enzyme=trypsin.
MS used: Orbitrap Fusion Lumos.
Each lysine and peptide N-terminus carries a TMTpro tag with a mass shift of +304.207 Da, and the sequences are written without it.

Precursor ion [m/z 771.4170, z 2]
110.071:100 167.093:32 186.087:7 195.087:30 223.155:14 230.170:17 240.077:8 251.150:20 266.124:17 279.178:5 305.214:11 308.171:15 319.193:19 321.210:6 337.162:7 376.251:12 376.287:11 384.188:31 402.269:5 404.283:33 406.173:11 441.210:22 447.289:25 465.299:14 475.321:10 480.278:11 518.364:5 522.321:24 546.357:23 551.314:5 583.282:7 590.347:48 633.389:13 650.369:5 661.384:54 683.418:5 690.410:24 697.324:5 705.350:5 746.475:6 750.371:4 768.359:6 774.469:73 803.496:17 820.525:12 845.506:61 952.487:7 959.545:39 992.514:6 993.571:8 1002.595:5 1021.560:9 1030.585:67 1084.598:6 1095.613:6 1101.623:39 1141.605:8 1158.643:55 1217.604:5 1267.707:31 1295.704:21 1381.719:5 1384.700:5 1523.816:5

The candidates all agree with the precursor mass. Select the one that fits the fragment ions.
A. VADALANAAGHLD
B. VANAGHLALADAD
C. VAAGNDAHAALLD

It's A: VADALANAAGHLD.

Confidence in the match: 0.99
Labelled peaks: imm H = 110.071; internal-GH-CO = 167.093; internal-AN = 186.087; internal-GH = 195.087; internal-HL-CO = 223.155; internal-HL = 251.150; internal-AGH = 266.124; cleaved tag = 305.214; internal-GHL = 308.171; internal-AAGH = 337.162; a1 = 376.287; y3 = 384.188; b1 = 404.283; y4 = 441.210; b2 = 475.321; y6 = 583.282; b3 = 590.347; a4 = 633.389; b4 = 661.384; y7 = 697.324; a5 = 746.475; y8 = 768.359; b5 = 774.469; b6 = 845.506; y10 = 952.487; b7 = 959.545; a8 = 1002.595; b8 = 1030.585; b9-NH3 = 1084.598; b9 = 1101.623; b10 = 1158.643; a11 = 1267.707; b11 = 1295.704